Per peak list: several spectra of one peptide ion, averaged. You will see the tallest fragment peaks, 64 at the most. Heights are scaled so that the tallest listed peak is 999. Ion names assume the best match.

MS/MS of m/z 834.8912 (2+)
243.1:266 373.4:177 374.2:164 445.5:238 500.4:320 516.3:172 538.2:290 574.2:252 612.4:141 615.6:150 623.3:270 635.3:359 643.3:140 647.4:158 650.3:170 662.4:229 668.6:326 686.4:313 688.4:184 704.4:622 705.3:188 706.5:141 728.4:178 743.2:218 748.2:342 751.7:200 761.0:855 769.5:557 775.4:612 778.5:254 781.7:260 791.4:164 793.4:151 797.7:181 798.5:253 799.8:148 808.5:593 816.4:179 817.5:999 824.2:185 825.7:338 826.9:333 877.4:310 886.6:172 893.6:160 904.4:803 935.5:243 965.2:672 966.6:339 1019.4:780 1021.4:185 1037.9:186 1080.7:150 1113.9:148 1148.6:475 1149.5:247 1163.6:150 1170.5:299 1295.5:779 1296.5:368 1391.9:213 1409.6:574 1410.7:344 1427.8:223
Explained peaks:
650.3 → y5
965.2 → y8 +AED
1427.8 → y12
778.5 → y13++ +K
500.4 → b4
704.4 → b6 +GF
775.4 → b7 +A
904.4 → b8 +E
1019.4 → b9 +D
1148.6 → b10 +E
1295.5 → b11 +F
1409.6 → b12 +N
243.1 → y2-NH3
686.4 → b6-H2O
769.5 → b13++ or y13-H2O++
825.7 → precursor-H2O++
705.3 → b6 M+1
1149.5 → b10 M+1
1296.5 → b11 M+1
1410.7 → b12 M+1
Peptide call: IKEEGFAEDEFNQL
Conf.: 99%
Share of listed intensity explained: 44% | Bonds covered: 10 of 13 | From protein: Uncharacterized membrane protein C757.15 (SPCC757.15, C6Y4C7) | Position in protein: 53-66 | Species: Schizosaccharomyces pombe | Residues the ladder does not order: G5-F6, Q13-L14

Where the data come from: The specimen is from Schizosaccharomyces pombe. The fragmentation method was CID. Fragment masses are of low resolution, good to about 0.5 m/z.